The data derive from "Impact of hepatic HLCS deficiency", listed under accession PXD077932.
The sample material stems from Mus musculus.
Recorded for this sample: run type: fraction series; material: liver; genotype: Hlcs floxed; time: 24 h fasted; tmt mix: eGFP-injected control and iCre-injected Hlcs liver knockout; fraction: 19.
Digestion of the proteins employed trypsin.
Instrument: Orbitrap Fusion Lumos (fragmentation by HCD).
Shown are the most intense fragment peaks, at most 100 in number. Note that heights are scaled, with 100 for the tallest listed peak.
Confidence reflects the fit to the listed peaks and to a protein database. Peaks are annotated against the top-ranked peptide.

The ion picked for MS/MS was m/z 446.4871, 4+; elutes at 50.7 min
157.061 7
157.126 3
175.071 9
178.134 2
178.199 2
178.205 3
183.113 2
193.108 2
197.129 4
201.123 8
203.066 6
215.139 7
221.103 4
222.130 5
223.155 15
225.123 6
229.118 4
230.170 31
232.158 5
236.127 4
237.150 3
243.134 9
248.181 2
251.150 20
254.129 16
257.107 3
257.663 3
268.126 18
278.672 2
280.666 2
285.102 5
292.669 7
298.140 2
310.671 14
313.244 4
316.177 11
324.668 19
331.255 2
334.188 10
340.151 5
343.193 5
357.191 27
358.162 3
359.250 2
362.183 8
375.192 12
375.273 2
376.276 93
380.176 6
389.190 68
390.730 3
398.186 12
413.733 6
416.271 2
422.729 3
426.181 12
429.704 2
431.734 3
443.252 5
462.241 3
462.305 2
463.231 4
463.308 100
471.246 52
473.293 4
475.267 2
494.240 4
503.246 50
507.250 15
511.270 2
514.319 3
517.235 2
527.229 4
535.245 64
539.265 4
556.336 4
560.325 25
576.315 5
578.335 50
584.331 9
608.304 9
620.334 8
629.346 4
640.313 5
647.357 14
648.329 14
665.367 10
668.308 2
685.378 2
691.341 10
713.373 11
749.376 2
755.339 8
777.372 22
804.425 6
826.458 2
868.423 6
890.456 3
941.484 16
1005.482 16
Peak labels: 376.28 (y(1)+), 463.31 (y(2)+), 232.16 (y(2)++), 578.34 (y(3)+), 665.37 (y(4)+), 251.15 (b(2)+), 398.19 (b(3)+), 535.25 (b(4)+), 268.13 (b(4)++), 648.33 (b(5)+), 324.67 (b(5)++), 777.37 (b(6)+), 389.19 (b(6)++), 890.46 (b(7)+), 1005.48 (b(8)+), 503.25 (b(8)++), 359.25 (y(1)-NH3+), 560.33 (y(3)-H2O+), 280.67 (y(3)-H2O++), 647.36 (y(4)-H2O+), 334.19 (b(3)-CH4SO+), 380.18 (b(3)-H2O+), 471.25 (b(4)-CH4SO+), 517.24 (b(4)-H2O+), 584.33 (b(5)-CH4SO+), 713.37 (b(6)-CH4SO+), 826.46 (b(7)-CH4SO+), 941.48 (b(8)-CH4SO+), 494.24 (b(8)-H2O++), 223.16 (a(2)+), 507.25 (a(4)+), 620.33 (a(5)+), 749.38 (a(6)+), 175.07 (int SD-CO), 183.11 (int IS-H2O), 201.12 (int IS), 203.07 (int SD), 215.14 (int LE-CO), 225.12 (int LE-H2O), 229.12 (int LD), 243.13 (int LE), 257.11 (int M(+15.99)H-CO), 285.10 (int M(+15.99)H), 340.15 (int ELD-H2O), 358.16 (int ELD), 511.27 (int LM(+15.99)HL), 527.23 (int M(+15.99)HLE), 230.17 (whole tag)
ID: HLM(+15.99)HLELDISDSK(+229.16)
Confidence: very strong, 99%
Next best: none close
Mods: oxidation on M3 and a TMT 6/10/11-plex tag on K13 | Formula: C74[13C]4H128N19[15N]O25S | Explained intensity: 76% | Cleavages seen: 11 of 12 | From protein: NADPH--cytochrome P450 reductase (Por, P37040) | Location: 299-311 | Organism: Mus musculus | Neutral mass: 1781.919 Da